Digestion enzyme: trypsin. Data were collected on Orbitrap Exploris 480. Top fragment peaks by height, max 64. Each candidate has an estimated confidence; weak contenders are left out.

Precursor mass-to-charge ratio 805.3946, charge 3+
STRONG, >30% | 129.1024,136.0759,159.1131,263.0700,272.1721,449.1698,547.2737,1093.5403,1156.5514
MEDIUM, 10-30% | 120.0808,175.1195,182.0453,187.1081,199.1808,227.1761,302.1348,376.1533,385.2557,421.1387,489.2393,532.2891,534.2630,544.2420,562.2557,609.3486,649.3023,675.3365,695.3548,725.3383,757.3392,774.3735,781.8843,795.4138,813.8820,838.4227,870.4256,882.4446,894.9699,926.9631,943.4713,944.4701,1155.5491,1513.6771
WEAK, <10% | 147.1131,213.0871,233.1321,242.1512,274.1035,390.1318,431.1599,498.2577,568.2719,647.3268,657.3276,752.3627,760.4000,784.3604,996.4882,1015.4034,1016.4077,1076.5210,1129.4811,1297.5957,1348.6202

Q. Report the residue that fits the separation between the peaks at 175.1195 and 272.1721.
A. The separation is 97.0526, consistent with proline (P) at residue mass 97.0528.

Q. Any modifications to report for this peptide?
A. Yes, oxidation on M4 and oxidation on M12.

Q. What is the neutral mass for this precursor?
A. Subtract 1.00728 from the m/z and multiply the result by 3: 2413.162 Da.

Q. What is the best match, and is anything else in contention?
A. {"SVDM[Oxidation]IILLTDGM[Oxidation]PNSGESHLPR": "almost certain"}

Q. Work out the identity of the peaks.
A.
159.1131 → a2
175.1195 → y1
187.1081 → b2
199.1808 → internal-II-CO
227.1761 → internal-II
263.0700 → internal-DM[Oxidation]
272.1721 → y2
274.1035 → internal-TDG
302.1348 → b3
376.1533 → internal-DM[Oxidation]I
385.2557 → y3
421.1387 → internal-TDGM[Oxidation]
431.1599 → b4-H2O
449.1698 → b4
489.2393 → internal-DM[Oxidation]II
498.2577 → b5-CH4SO
534.2630 → a5
544.2420 → b5-H2O
547.2737 → y10++
562.2557 → b5
609.3486 → y5
649.3023 → y12++
657.3276 → b6-H2O
675.3365 → b6
725.3383 → y14-CH4SO++
757.3392 → y14++
781.8843 → y15-CH4SO++
795.4138 → y7
813.8820 → y15++
838.4227 → y16-CH4SO++
870.4256 → y16++
882.4446 → y8
894.9699 → y17-CH4SO++
926.9631 → y17++
996.4882 → y9
1076.5210 → y10-NH3
1093.5403 → y10
1297.5957 → y12
1348.6202 → y13-CH4SO
1513.6771 → y14
Apparently also in the isolation window: GGKDSQM[Oxidation]YMIQPDTFYPPYR/3 at m/z 804.03, with y4 532.2891, y5 695.3548, y7 943.4713, y9 1155.5491